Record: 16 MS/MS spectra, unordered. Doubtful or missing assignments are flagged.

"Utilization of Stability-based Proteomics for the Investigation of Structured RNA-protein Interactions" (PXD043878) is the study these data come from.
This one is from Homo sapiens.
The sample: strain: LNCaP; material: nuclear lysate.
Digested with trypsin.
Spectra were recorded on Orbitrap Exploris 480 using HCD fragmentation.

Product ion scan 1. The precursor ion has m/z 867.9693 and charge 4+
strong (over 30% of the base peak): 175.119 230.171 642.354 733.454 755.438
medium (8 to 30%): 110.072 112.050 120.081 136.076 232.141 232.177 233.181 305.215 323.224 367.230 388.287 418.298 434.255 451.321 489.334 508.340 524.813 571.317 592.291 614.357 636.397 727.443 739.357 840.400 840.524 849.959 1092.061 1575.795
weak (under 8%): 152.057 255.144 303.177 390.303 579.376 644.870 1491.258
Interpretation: [+304.2071]-LAAEAGNVTRPPTDLSFNFDANK[+304.2071]QQR
Match confidence: 60%
Close rivals: something else, probability 40%
Peak identities:
  120.081 imm(F)
  175.119 y1
  303.177 y2
  305.215 cleaved tag
  390.303 a1
  418.298 b1
  489.334 b2
  524.813 y6 2+

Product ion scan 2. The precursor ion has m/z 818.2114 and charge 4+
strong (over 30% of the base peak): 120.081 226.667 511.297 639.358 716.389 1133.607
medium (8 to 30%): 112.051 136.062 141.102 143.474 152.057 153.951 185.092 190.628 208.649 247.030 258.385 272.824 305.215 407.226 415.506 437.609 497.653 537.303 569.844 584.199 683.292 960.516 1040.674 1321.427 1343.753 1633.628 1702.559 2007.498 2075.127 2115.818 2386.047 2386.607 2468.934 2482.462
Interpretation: [+304.2071]-GPDAAPFLLGLLTNELPLPSPAAAGAPPAAR
Match confidence: 60%
Close rivals: something else, probability 40%
Peak identities:
  120.081 imm(F)
  305.215 cleaved tag
  511.297 y5
  639.358 y7
  716.389 b5
  960.516 b7
  1133.607 y13
  1343.753 y15

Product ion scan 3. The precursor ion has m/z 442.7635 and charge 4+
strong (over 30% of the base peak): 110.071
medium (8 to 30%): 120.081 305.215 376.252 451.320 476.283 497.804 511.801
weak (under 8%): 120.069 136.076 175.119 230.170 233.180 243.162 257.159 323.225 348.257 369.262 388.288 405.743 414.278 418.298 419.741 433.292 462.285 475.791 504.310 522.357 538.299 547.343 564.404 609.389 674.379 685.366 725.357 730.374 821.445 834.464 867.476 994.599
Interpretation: [+304.2071]-TREFLAHSAK[+304.2071]
Match confidence: 99%
Peak identities:
  110.071 imm(H)
  120.081 imm(F)
  305.215 cleaved tag
  419.741 b4 2+
  451.320 y1
  476.283 b5 2+
  511.801 b6 2+
  522.357 y2
  609.389 y3
  674.379 b3-NH3
  821.445 b4-NH3

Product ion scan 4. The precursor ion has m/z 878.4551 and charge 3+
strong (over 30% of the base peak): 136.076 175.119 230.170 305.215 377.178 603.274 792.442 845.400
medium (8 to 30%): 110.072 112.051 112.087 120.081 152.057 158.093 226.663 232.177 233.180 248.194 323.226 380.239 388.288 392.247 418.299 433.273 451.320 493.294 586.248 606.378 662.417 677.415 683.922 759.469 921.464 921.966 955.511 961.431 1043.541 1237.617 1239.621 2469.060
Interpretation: [+304.2071]-STLADYSAQK[+304.2071]DLEPESDR
Match confidence: 99%
Peak identities:
  112.087 imm(R-NH3)
  136.076 imm(Y)
  158.093 y1-NH3
  175.119 y1
  305.215 cleaved tag
  377.178 y3
  392.247 b1
  493.294 b2
  586.248 y5-NH3
  603.274 y5
  606.378 b3
  677.415 b4
  792.442 b5
  845.400 y7
  921.464 y13 2+
  921.966 y13 2+ M+1
  955.511 b6

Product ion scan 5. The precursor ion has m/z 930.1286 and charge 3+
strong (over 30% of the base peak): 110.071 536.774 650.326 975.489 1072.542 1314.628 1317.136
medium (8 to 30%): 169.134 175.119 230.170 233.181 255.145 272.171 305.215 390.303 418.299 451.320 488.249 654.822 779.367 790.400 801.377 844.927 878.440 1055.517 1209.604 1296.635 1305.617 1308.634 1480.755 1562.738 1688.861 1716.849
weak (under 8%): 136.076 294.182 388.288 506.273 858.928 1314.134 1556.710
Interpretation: [+304.2071]-LMENMRNDIASHPPVEGSYAPR
Match confidence: 99%
Peak identities:
  110.071 imm(H)
  136.076 imm(Y)
  175.119 y1
  255.145 y2-NH3
  272.171 y2
  294.182 internal PPV
  305.215 cleaved tag
  390.303 a1
  418.299 b1
  488.249 y9 2+
  506.273 y4
  536.774 y10 2+
  650.326 y6
  654.822 b8 2+
  779.367 y7
  790.400 b11 2+
  858.928 b12 2+
  878.440 y8
  975.489 y9
  1055.517 y10-NH3
  1072.542 y10
  1209.604 y11
  1296.635 y12
  1308.634 b8
  1480.755 y14
  1688.861 a12
  1716.849 b12

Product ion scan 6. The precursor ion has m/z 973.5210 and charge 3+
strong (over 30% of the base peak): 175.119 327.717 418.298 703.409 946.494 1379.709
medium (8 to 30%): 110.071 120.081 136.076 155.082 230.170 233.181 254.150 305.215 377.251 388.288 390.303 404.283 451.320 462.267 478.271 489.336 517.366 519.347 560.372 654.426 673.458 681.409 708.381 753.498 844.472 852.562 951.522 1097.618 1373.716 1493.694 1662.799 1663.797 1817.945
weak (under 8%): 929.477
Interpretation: [+304.2071]-LAALQGRLEGLGSSEADQDGLASTVR
Match confidence: 90%
Peak identities:
  175.119 y1
  305.215 cleaved tag
  390.303 a1
  418.298 b1
  462.267 y4
  489.336 b2
  560.372 b3
  673.458 b4
  703.409 y7
  929.477 y9-NH3
  946.494 y9
  1662.799 y17
  1663.797 y17 M+1

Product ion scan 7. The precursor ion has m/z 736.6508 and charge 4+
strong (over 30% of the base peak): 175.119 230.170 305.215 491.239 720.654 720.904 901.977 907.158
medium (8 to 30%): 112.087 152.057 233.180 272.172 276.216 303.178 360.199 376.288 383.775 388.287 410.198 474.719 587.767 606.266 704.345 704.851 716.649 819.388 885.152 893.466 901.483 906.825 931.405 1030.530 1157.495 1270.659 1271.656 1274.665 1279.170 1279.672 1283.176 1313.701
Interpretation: [+304.2071]-M[+15.9949]K[+304.2071]QEPVK[+304.2071]PEEGRDMANR
Match confidence: 99%
Peak identities:
  112.087 imm(R-NH3)
  175.119 y1
  305.215 cleaved tag
  360.199 y3
  410.198 y7 2+
  474.719 y8 2+
  491.239 y4
  587.767 y10 2+
  606.266 y5
  720.654 prec-CH4SO 4+
  720.904 prec-CH4SO 4+ M+1
  819.388 y7
  893.466 y13-NH3 2+
  901.977 y13 2+
  931.405 y8-NH3
  1030.530 y15 2+
  1157.495 y10-NH3

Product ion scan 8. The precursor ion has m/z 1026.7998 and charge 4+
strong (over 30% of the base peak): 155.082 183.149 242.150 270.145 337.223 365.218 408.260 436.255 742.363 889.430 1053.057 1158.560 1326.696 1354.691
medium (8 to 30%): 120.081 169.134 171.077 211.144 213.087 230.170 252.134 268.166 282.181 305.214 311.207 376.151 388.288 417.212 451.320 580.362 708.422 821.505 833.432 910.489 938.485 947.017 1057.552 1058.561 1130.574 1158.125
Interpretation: [+42.0106]-AGVFPYRGPGNPVPGPLAPLPDYMSEEK[+304.2071]LQEK[+304.2071]
Match confidence: 90%
Peak identities:
  120.081 imm(F)
  171.077 b2
  242.150 a3
  252.134 b3-H2O
  268.166 internal GPL
  270.145 b3
  282.181 internal PLA
  305.214 cleaved tag
  365.218 internal PGPL
  376.151 internal PDY
  417.212 b4
  436.255 internal PGPLA
  451.320 y1
  580.362 y2
  708.422 y3
  821.505 y4
  833.432 b7
  947.017 y10 2+
  1053.057 y12 2+
  1130.574 a11
  1158.125 y14 2+
  1158.560 b11
  1326.696 a13
  1354.691 b13

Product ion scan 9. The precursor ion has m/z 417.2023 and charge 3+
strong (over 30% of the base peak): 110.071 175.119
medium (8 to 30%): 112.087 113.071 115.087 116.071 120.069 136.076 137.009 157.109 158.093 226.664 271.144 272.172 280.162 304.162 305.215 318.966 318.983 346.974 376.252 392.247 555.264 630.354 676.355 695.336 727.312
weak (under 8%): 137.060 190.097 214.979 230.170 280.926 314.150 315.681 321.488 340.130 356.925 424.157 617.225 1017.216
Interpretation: [+304.2071]-SMGDHNER
Match confidence: 99%
Peak identities:
  110.071 imm(H)
  112.087 imm(R-NH3)
  157.109 y1-H2O
  158.093 y1-NH3
  175.119 y1
  304.162 y2
  305.215 cleaved tag
  392.247 b1
  424.157 internal GDHN
  555.264 y4
  695.336 b4
  727.312 y6

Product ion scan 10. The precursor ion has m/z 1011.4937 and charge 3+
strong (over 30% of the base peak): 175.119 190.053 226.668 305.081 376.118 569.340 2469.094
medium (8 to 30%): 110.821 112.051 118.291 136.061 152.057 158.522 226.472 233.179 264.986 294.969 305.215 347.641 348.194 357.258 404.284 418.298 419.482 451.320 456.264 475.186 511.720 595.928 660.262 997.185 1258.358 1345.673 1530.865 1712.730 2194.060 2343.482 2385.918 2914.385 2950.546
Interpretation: [+42.0106]-M[+15.9949]DAVNAFNQELFSLM[+15.9949]DMK[+304.2071]PPISR
Match confidence: 60%
Close rivals: [+42.0106]-M[+15.9949]DAVNAFNQELFSLMDM[+15.9949]K[+304.2071]PPISR, probability 30%
Peak identities (best match):
  175.119 y1
  190.053 b1
  305.081 b2
  305.215 cleaved tag
  348.194 internal LFS
  376.118 b3
  475.186 b4
  569.340 y5
  660.262 b6
  1530.865 y11-CH4SO

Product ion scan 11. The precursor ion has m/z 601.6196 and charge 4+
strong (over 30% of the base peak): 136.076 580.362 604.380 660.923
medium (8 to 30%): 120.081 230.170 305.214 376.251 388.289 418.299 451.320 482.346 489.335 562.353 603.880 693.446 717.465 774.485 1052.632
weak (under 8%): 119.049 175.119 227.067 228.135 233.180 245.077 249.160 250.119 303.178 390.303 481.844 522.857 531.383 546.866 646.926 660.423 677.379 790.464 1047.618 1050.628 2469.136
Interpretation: [+304.2071]-ILK[+304.2071]EDILNYLEK[+304.2071]
Match confidence: 99%
Peak identities:
  136.076 imm(Y)
  227.067 internal ED-H2O
  228.135 internal LN
  245.077 internal ED
  305.214 cleaved tag
  390.303 a1
  418.299 b1
  451.320 y1
  482.346 b3 2+
  531.383 b2
  546.866 b4 2+
  562.353 y2-H2O
  580.362 y2
  604.380 b5 2+
  660.923 b6 2+
  677.379 internal K[+304.2071]ED
  693.446 y3
  717.465 b7 2+
  774.485 b8 2+
  790.464 internal LK[+304.2071]ED

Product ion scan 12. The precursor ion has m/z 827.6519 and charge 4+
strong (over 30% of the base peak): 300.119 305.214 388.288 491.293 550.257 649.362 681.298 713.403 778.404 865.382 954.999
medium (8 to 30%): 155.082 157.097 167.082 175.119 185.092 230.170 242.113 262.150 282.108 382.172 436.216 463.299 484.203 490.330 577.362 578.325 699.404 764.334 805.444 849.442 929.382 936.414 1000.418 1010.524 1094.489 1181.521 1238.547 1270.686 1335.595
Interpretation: [+304.2071]-WSAEASGK[+304.2071]PSPSDPGSGTATM[+15.9949]MNSSSR
Match confidence: 90%
Close rivals: [+304.2071]-WSAEASGK[+304.2071]PSPSDPGSGTATMM[+15.9949]NSSSR, probability 5%
Peak identities (best match):
  155.082 internal PG
  157.097 internal PS-CO
  167.082 internal PS-H2O
  175.119 y1
  185.092 internal PS
  242.113 internal PGS
  262.150 y2
  282.108 internal PSD-H2O
  300.119 internal PSD
  305.214 cleaved tag
  436.216 y4
  463.299 a1
  484.203 internal PSPSD
  490.330 internal GK[+304.2071]
  491.293 b1
  550.257 y5
  577.362 internal SGK[+304.2071]
  578.325 b2
  649.362 b3
  681.298 y6
  713.403 b8 2+
  764.334 y7-CH4SO
  778.404 b4
  805.444 b10 2+
  849.442 b5
  865.382 y8-CH4SO
  929.382 y8
  936.414 y9-CH4SO
  954.999 b13 2+
  1000.418 y9
  1094.489 y11-CH4SO
  1181.521 y12-CH4SO
  1238.547 y13-CH4SO
  1335.595 y14-CH4SO

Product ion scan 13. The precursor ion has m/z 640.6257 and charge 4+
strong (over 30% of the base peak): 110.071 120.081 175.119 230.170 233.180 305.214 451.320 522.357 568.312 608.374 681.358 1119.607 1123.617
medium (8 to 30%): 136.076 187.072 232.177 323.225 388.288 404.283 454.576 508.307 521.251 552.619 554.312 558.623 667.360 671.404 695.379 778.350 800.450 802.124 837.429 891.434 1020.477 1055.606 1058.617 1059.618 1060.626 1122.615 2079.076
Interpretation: [+304.2071]-K[+304.2071]ELQK[+304.2071]ELQEQMSR
Match confidence: 90%
Peak identities:
  175.119 y1
  305.214 cleaved tag
  521.251 y4
  778.350 y6
  891.434 y7
  1020.477 y8

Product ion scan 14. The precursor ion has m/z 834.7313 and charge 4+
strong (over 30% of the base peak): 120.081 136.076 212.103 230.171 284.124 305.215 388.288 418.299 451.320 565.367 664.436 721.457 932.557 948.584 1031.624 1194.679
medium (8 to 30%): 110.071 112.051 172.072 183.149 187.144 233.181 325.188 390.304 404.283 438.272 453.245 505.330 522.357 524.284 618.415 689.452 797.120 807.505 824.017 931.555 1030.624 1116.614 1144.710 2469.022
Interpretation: [+304.2071]-LFVGNLPADITEDEFK[+304.2071]RLFAK[+304.2071]
Match confidence: 90%
Peak identities:
  120.081 imm(F)
  172.072 internal GN
  284.124 internal PAD
  305.215 cleaved tag
  325.188 internal NLP
  390.304 a1
  418.299 b1
  451.320 y1
  505.330 y2-NH3
  522.357 y2
  565.367 b2
  664.436 b3
  721.457 b4
  824.017 y8 2+
  931.555 b6-NH3
  948.584 b6
  1194.679 y15 2+

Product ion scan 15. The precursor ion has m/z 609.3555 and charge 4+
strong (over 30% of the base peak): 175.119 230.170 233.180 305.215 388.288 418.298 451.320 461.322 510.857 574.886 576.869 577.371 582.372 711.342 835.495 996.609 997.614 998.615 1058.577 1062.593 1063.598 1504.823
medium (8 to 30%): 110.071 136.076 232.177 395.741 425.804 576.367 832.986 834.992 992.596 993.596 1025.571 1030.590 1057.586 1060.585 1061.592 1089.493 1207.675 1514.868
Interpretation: [+304.2071]-LAQK[+304.2071]NPM[+15.9949]YQK[+304.2071]ER
Match confidence: 90%
Peak identities:
  136.076 imm(Y)
  175.119 y1
  305.215 cleaved tag
  418.298 b1
  582.372 b5 2+
  1207.675 y7-CH4SO

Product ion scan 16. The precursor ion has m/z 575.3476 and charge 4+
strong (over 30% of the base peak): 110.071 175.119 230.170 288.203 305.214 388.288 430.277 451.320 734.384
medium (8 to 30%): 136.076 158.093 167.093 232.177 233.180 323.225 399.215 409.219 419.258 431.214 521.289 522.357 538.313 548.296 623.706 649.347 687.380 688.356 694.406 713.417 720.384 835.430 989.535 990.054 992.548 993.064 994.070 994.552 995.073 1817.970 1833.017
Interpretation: [+304.2071]-K[+304.2071]QGK[+304.2071]QEAADAALR
Match confidence: 90%
Peak identities:
  158.093 y1-NH3
  175.119 y1
  288.203 y2
  305.214 cleaved tag
  430.277 y4
  521.289 y12 3+
  623.706 b9 3+
  687.380 y7